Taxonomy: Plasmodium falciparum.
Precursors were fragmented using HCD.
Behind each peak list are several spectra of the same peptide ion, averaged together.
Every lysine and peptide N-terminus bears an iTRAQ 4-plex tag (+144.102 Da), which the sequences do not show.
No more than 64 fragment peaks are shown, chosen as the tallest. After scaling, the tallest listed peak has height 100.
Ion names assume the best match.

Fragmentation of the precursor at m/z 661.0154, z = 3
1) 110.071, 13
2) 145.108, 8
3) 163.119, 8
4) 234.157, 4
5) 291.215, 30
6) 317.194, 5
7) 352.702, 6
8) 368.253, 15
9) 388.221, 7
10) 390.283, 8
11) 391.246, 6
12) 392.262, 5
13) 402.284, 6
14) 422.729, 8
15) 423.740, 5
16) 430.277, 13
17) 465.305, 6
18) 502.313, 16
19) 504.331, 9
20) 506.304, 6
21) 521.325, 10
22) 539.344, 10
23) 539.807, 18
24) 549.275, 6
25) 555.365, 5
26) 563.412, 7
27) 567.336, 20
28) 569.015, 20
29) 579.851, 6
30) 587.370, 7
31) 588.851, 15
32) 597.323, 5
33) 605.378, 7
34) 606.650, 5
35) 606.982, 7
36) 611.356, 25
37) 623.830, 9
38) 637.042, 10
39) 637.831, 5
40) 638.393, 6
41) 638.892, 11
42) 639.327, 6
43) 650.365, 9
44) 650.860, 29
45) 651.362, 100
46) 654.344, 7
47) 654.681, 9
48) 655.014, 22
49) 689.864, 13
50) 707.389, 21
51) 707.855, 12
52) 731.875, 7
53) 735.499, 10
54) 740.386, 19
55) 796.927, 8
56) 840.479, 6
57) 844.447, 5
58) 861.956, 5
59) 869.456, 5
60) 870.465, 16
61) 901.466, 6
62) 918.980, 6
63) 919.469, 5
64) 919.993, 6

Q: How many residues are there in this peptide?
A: Residue count: 16.

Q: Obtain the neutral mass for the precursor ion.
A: Neutral mass = 3 × (m/z − 1.00728) = 1980.024 Da.

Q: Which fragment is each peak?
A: {"imm. H": 110.071, "tag ion": 145.108, "y1+": 291.215, "b2+": 317.194, "b5++": 352.702, "b6++": 388.221, "y2+": 390.283, "a3+": 402.284, "y6++": 422.729, "b7++": 423.740, "b3+": 430.277, "y3+": 521.325, "a4+": 539.344, "b4+": 567.336, "b11++": 637.831, "y11++": 639.327, "y4+": 650.365, "parent-H2O+++": 655.014, "y5+": 707.389, "y12++": 707.855, "y6+": 844.447, "y7+": 901.466}

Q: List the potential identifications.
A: {"TALHHAAFSGHGEMVK": "almost certain"}

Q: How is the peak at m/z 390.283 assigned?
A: m/z 390.283 is y2+: the last 2 residues (VK), charge 1+.

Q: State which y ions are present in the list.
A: y1, y2, y3, y4, y5, y6, y7, y11 and y12.

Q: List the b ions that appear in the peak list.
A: b2, b3, b4, b5, b6, b7 and b11.